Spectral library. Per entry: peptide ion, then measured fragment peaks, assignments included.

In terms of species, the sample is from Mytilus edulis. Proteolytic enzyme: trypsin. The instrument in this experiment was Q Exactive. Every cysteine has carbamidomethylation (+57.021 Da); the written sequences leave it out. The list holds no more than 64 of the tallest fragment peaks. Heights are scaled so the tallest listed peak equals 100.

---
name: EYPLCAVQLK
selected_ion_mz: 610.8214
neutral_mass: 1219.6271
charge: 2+
mz: [1001.399,974.584,928.526,875.518,872.357,831.476,774.474,757.323,718.390,715.412,669.335,598.308,597.297,572.284,561.359,558.361,541.277,487.323,464.766,460.311,459.200,442.211,434.236,388.255,371.229,371.174,355.069,331.143,299.060,293.112,285.008,265.117,260.196,247.109,239.094,232.074,230.084,220.096,219.115,215.138,213.159,211.143,202.085,201.124,197.128,185.164,183.149,183.113,175.119,166.086,159.091,155.118,147.112,143.117,141.102,136.075,133.043,130.086,129.102,120.080,110.071,102.055,101.071,86.097]
intensity: [9,38,35,31,11,33,13,11,72,14,11,10,16,8,14,23,12,13,37,11,11,16,24,11,11,15,31,16,8,8,8,66,21,77,15,8,14,9,12,11,8,24,9,9,9,23,57,16,18,82,10,16,37,11,11,57,12,23,50,25,30,16,9,100]
ann: [null,null,"y8",null,null,"y7",null,null,"y6",null,"int. PLCAVQ",null,null,null,null,"y5","int. PLCAV","y4","y8^2",null,"int. CAVQ","int. PLCA",null,"y3","y3-NH3","int. PLC",null,"int. CAV",null,"b2",null,"a2","y2",null,null,null,null,null,null,null,null,null,null,null,null,null,null,null,null,null,null,null,"y1",null,null,"imm(Y)","imm(C(cam))","y1-NH3","y1-H2O",null,null,"a1","imm(Q)","imm(L/I)"]
Confidence: confident, 99%